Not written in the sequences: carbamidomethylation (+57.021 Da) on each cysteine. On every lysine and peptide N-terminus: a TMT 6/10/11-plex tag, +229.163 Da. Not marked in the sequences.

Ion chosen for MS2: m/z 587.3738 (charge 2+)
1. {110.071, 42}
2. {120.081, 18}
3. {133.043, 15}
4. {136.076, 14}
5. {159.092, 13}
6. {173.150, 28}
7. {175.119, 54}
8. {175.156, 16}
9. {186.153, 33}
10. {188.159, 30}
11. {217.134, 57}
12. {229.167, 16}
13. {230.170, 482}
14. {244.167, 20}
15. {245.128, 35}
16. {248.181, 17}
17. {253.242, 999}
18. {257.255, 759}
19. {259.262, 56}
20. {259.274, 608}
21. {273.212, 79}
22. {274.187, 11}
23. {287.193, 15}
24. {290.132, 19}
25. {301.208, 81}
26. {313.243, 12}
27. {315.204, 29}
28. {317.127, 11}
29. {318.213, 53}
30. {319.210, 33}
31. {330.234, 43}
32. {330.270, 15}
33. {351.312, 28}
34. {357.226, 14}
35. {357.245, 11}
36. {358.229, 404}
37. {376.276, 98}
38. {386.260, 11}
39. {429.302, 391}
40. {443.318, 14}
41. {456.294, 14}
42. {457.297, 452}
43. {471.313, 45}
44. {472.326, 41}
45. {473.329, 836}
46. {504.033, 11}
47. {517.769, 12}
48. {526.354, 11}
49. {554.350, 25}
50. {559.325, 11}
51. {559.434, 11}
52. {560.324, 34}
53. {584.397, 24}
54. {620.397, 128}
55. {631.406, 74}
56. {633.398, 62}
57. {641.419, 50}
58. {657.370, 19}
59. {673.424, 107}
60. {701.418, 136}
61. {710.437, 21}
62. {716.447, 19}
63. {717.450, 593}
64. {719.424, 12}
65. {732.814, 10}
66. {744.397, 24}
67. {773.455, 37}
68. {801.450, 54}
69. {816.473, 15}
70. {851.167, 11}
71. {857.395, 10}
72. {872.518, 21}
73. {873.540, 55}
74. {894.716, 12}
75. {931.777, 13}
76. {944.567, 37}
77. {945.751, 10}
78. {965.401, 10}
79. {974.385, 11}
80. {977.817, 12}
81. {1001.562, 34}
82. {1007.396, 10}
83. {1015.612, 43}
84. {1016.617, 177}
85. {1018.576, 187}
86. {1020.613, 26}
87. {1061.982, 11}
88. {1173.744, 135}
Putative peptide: AGVPFPK
ID confidence: very high, 98%
Not ruled out: -
Theoretical neutral mass: 1172.7323 Da
Precursor error: +0.6 ppm
Intensity explained: 48%
Bonds covered: 6 of 6
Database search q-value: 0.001
Order not fixed by the main ion series: none
Labelled peaks:
ion	m/z
immonium F	120.081
intact tag	230.170
a1	273.212
b1	301.208
a2	330.234
b2	358.229
y1	376.276
a3	429.302
b3	457.297
y2	473.329
a4	526.354
b4	554.350
y3	620.397
a5	673.424
b5	701.418
y4	717.450
y6	873.540
precursor	1173.744

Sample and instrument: Sample origin: Mytilus galloprovincialis. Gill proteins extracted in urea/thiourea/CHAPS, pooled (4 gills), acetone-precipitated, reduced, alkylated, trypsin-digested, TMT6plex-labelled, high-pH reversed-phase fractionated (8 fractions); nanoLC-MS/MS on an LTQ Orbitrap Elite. Recorded for this sample: run type: fraction series; material: gills; mixed conditions: control, solvent control (acetone) and TDCPP 10 µg/L at 7 and 28 days; extract: high pH reversed-phase peptide fraction; fraction: fraction 7. Cleaved with trypsin. Mass spectrometer used: LTQ Orbitrap Elite.